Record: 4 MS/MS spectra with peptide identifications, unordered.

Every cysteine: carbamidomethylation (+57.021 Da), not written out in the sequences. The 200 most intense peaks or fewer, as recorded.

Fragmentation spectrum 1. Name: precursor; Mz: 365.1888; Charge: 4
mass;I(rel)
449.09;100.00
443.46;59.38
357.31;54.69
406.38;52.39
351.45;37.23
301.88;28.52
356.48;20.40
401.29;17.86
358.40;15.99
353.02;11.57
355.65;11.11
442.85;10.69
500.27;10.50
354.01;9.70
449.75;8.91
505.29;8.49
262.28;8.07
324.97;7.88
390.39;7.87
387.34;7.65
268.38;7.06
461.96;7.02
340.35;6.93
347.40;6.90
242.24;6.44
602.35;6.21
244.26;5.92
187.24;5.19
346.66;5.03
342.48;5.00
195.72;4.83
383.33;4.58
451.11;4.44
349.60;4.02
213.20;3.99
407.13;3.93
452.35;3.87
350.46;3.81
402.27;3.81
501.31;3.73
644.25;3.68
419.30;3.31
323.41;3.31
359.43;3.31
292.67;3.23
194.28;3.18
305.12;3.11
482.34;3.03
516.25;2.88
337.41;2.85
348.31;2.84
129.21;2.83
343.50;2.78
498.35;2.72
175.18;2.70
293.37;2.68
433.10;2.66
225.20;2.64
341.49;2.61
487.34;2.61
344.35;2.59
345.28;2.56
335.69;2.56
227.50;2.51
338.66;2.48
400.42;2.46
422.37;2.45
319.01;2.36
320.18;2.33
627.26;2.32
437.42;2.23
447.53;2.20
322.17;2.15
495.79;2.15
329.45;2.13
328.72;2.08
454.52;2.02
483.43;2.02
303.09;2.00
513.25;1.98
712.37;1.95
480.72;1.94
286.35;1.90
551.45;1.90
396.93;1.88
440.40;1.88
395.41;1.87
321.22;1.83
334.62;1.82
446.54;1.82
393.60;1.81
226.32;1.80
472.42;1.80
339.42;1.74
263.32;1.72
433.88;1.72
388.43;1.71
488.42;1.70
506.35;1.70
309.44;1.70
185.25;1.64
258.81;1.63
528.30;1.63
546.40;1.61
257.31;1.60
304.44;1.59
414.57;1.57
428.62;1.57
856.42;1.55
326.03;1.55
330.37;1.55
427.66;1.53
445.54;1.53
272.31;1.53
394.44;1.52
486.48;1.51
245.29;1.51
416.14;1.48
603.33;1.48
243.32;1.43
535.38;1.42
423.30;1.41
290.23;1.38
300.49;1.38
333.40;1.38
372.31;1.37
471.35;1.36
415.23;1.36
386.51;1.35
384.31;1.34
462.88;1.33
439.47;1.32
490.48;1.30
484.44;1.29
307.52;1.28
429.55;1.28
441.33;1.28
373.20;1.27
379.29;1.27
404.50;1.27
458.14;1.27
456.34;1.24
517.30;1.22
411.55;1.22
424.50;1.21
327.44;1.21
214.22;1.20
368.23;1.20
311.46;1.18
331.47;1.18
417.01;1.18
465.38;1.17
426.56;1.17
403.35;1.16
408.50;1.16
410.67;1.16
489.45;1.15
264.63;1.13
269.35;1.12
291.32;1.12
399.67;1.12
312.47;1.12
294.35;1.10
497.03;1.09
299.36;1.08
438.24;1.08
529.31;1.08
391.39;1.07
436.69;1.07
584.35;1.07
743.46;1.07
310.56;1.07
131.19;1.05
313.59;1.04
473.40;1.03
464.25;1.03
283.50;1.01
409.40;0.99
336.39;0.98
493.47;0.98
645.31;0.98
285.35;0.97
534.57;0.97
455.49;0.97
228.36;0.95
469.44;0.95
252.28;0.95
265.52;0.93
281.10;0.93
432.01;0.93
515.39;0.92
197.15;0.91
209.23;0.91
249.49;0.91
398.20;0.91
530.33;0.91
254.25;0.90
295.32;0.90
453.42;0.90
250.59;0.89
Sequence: IQDERDVPDKSR
Conf.: near certain
Mods: none; Formula: C59H100N20O23; Precursor error: -0.6 ppm; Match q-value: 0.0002; Measured neutral mass: 1456.726 Da; Residues whose order the peaks leave open: E4-D6
Labelled peaks: 175.18 [y1] | 225.20 [b2-NH3] | 242.24 [b2] | 262.28 [y2] | 301.88 [y5²⁺] | 351.45 [y6²⁺] | 357.31 [b3] | 358.40 [b3 iso1] | 390.39 [y3] | 391.39 [y3 iso1] | 406.38 [y10³⁺] | 449.09 [y11³⁺] | 505.29 [y4] | 506.35 [y4 iso1] | 602.35 [y5] | 603.33 [y5 iso1]

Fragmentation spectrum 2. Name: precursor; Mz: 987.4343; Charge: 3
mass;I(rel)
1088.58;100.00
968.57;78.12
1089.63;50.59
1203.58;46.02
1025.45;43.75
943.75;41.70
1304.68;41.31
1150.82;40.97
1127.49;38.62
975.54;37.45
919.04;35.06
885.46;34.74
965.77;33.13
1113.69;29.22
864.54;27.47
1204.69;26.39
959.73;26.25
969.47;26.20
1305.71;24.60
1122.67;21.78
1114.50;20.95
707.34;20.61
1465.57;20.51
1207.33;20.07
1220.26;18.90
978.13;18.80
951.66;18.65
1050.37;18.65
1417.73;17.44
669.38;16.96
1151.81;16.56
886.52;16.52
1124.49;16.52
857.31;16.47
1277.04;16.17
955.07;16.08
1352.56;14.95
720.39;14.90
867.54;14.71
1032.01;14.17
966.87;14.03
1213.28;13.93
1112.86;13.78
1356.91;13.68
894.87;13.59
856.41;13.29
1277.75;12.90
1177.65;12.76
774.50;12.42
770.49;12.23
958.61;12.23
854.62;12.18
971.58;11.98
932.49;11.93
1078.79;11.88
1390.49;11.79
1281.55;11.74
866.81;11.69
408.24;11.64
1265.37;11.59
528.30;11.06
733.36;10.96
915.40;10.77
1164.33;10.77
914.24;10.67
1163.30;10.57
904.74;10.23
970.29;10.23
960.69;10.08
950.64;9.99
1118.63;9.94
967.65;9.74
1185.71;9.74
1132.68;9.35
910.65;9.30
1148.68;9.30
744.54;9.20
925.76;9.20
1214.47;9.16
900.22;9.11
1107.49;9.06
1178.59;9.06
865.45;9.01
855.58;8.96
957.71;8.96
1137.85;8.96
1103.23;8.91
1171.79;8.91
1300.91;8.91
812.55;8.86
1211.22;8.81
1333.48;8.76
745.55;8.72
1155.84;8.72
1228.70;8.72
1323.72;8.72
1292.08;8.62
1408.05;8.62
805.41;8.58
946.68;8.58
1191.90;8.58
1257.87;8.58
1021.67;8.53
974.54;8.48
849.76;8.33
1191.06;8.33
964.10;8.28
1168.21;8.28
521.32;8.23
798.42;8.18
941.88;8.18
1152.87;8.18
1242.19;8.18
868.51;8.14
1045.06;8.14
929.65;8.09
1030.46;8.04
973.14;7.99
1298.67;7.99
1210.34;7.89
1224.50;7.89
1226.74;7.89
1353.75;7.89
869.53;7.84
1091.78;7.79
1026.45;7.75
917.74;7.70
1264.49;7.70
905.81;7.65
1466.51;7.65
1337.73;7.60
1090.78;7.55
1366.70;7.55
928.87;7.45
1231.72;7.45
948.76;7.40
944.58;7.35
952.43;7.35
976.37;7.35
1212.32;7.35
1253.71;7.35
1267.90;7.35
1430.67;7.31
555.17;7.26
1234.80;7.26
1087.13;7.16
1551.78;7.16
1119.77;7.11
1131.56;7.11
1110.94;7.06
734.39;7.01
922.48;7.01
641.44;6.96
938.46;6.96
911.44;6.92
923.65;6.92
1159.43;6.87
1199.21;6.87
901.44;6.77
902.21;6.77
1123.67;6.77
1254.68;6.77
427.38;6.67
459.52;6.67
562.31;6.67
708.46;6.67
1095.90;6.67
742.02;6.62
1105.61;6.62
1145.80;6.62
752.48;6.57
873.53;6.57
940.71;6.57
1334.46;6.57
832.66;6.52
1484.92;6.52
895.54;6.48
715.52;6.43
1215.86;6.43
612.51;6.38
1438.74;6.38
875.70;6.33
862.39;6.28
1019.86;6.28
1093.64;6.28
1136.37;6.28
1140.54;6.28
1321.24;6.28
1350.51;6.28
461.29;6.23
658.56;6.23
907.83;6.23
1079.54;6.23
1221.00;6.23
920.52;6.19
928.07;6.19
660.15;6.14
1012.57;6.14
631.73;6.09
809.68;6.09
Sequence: CQGDTPDYLCAAIENQVGNFGEICTK
Conf.: very likely
Mods: only the fixed ones; Formula: C123H190N34O45S3; Precursor error: +0.8 ppm; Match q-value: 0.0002; Measured neutral mass: 2959.281 Da; Residues whose order the peaks leave open: C1-T5, P6-L9, N15-Q16, G18-F20, G21-E22, C24-K26
Labelled peaks: 408.24 [y3] | 521.32 [y4] | 562.31 [b5] | 707.34 [y6] | 708.46 [y6 iso1] | 733.36 [b13²⁺] | 919.04 [b16²⁺] | 968.57 [y8 or b17²⁺] | 1025.45 [y9] | 1026.45 [y9 iso1] | 1050.37 [b9] | 1124.49 [y10] | 1127.49 [b20²⁺] | 1210.34 [b10] | 1277.04 [b23²⁺] | 1281.55 [b11] | 1352.56 [b12] | 1353.75 [b12 iso1] | 1366.70 [y12] | 1465.57 [b13] | 1466.51 [b13 iso1]

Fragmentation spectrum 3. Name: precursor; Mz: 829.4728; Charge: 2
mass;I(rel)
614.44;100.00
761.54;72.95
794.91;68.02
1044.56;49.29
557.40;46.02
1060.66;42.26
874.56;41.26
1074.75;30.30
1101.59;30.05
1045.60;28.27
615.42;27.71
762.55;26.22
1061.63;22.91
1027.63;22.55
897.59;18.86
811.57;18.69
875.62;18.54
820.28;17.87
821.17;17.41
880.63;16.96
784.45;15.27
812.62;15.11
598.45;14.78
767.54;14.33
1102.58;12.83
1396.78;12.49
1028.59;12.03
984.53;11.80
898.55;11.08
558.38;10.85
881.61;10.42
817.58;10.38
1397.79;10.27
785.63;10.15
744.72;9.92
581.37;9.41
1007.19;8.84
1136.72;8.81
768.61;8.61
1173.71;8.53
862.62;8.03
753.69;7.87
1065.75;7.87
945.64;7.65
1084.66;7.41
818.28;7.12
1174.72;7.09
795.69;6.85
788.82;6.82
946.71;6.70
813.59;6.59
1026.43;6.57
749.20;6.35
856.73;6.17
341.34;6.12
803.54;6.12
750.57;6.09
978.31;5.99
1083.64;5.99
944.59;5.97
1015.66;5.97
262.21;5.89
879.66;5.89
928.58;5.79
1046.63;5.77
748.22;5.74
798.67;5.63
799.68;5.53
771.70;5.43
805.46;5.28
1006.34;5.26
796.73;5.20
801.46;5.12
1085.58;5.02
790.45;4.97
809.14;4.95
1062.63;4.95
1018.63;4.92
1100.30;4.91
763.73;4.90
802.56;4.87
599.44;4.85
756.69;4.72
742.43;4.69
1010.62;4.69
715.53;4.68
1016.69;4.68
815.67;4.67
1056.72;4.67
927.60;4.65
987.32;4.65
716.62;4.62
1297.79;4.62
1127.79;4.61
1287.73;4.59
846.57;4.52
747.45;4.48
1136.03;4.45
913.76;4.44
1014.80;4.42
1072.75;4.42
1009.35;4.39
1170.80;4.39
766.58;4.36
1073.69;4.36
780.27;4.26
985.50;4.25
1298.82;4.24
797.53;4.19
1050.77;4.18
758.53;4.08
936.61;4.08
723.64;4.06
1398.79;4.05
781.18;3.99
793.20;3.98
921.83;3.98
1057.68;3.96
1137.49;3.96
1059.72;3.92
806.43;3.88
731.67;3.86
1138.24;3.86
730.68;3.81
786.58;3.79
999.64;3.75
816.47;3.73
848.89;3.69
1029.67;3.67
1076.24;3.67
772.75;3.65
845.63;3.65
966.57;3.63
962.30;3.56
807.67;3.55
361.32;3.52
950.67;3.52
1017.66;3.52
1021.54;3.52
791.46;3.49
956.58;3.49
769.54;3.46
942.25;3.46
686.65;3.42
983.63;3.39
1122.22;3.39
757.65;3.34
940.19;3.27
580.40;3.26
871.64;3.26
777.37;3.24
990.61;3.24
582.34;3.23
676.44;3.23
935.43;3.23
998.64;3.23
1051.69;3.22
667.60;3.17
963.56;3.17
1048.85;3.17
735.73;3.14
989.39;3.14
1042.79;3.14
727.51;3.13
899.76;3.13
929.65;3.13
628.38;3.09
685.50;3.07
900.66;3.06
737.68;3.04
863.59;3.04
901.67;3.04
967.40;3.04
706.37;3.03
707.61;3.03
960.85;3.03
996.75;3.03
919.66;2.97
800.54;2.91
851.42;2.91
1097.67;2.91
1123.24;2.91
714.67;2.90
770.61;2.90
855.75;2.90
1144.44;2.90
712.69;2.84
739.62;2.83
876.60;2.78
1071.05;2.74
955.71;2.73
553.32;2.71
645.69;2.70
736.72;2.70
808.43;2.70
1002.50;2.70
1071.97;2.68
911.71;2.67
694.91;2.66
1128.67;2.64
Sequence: AVVTNLWLFGPVVSR
Conf.: near certain
Mods: none; Formula: C79H124N20O19; Precursor error: -2.5 ppm; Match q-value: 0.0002; Measured neutral mass: 1656.931 Da; Residues whose order the peaks leave open: A1-V2, V3-T4, P11-V12, S14-R15
Labelled peaks: 262.21 [y2] | 361.32 [y3] | 557.40 [y5] | 558.38 [y5 iso1] | 580.40 [b6-H2O] | 581.37 [b6-NH3] | 582.34 [b6-NH3 iso1] | 598.45 [b6] | 599.44 [b6 iso1] | 614.44 [y6] | 615.42 [y6 iso1] | 744.72 [y13²⁺] | 761.54 [y7] | 762.55 [y7 iso1] | 767.54 [b7-NH3] | 768.61 [b7-NH3 iso1] | 784.45 [b7] | 874.56 [y8] | 875.62 [y8 iso1] | 880.63 [b8-NH3] | 881.61 [b8-NH3 iso1] | 897.59 [b8] | 898.55 [b8 iso1] | 1027.63 [b9-NH3] | 1028.59 [b9-NH3 iso1] | 1044.56 [b9] | 1045.60 [b9 iso1] | 1060.66 [y9] | 1061.63 [y9 iso1] | 1083.64 [b10-H2O] | 1084.66 [b10-NH3] | 1085.58 [b10-NH3 iso1] | 1101.59 [b10] | 1102.58 [b10 iso1] | 1173.71 [y10] | 1174.72 [y10 iso1] | 1287.73 [y11] | 1297.79 [b12] | 1298.82 [b12 iso1] | 1396.78 [b13] | 1397.79 [b13 iso1]

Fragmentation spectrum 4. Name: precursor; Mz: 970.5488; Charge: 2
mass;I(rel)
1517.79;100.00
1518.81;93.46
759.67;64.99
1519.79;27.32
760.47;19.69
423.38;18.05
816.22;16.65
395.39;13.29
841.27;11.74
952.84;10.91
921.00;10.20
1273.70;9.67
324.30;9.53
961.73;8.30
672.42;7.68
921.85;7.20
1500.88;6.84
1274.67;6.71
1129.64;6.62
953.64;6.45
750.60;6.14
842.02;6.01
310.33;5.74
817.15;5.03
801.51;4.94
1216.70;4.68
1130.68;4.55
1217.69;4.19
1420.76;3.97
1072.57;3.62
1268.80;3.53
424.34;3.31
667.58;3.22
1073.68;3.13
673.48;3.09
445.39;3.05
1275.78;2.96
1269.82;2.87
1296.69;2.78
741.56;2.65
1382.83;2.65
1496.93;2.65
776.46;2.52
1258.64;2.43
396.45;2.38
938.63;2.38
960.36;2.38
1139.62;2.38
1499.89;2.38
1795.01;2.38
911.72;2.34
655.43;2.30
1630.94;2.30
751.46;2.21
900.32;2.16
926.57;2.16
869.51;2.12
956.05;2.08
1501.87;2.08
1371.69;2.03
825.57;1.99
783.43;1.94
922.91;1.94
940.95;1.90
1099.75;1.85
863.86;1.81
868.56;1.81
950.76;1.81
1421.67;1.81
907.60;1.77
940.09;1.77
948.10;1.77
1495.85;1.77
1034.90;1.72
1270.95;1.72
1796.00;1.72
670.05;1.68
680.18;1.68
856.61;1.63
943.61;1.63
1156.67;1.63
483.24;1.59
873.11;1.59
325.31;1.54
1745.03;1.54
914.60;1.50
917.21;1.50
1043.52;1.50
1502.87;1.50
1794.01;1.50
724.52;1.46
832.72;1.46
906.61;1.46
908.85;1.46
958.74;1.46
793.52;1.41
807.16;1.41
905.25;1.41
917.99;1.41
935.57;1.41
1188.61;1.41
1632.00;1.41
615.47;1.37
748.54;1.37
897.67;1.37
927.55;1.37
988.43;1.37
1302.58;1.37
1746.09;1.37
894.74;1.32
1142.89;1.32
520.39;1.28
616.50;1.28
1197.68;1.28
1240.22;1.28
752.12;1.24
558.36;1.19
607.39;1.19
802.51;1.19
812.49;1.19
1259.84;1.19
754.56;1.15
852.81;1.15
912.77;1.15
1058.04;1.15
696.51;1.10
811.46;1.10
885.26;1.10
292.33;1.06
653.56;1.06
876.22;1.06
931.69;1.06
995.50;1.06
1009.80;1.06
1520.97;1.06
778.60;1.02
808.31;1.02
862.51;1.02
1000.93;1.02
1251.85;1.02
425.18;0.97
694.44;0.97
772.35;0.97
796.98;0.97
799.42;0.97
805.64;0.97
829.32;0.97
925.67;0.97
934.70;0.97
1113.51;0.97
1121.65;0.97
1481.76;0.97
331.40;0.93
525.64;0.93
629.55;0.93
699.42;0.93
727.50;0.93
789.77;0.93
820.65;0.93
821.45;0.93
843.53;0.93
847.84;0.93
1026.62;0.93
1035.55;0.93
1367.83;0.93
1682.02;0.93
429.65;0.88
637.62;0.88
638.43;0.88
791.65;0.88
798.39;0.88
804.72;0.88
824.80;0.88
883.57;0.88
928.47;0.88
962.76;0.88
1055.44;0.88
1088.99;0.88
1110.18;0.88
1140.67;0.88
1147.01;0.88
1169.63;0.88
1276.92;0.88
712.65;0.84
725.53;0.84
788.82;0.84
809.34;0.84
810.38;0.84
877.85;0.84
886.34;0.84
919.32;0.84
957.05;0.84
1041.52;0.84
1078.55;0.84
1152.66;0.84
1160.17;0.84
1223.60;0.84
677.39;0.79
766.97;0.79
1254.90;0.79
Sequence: VPLIPFGSGTGLEGGINAIK
Conf.: near certain
Mods: none; Formula: C89H146N22O26; Precursor error: +2.7 ppm; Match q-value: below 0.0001; Measured neutral mass: 1939.083 Da; Residues whose order the peaks leave open: P2-L3, T10-L12, N17-K20
Labelled peaks: 310.33 [b3] | 395.39 [a4] | 423.38 [b4] | 424.34 [b4 iso1] | 445.39 [y4] | 655.43 [y7-NH3] | 667.58 [b6] | 672.42 [y7] | 673.48 [y7 iso1] | 759.67 [y16²⁺] | 801.51 [y8] | 802.51 [y8 iso1] | 816.22 [y17²⁺] | 921.00 [y19²⁺] | 961.73 [prec-H2O²⁺] | 1072.57 [y11] | 1073.68 [y11 iso1] | 1129.64 [y12] | 1130.68 [y12 iso1] | 1139.62 [b12] | 1140.67 [b12 iso1] | 1216.70 [y13] | 1217.69 [y13 iso1] | 1268.80 [b13] | 1269.82 [b13 iso1] | 1273.70 [y14] | 1274.67 [y14 iso1] | 1382.83 [b15] | 1420.76 [y15] | 1421.67 [y15 iso1] | 1499.89 [y16-H2O] | 1500.88 [y16-NH3] | 1501.87 [y16-NH3 iso1] | 1517.79 [y16] | 1518.81 [y16 iso1] | 1630.94 [y17] | 1632.00 [y17 iso1]

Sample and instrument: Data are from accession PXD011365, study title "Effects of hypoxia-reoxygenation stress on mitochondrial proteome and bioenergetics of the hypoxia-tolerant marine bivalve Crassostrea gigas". This sample is of Magallana gigas origin. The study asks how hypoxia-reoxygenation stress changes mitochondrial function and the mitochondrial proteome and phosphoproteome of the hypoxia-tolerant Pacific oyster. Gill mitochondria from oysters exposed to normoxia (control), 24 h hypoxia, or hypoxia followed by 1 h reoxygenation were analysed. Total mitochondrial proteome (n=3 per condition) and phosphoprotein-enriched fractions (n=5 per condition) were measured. Protein digestion was performed with trypsin. MS2 resolution: low (0.5 m/z tolerance).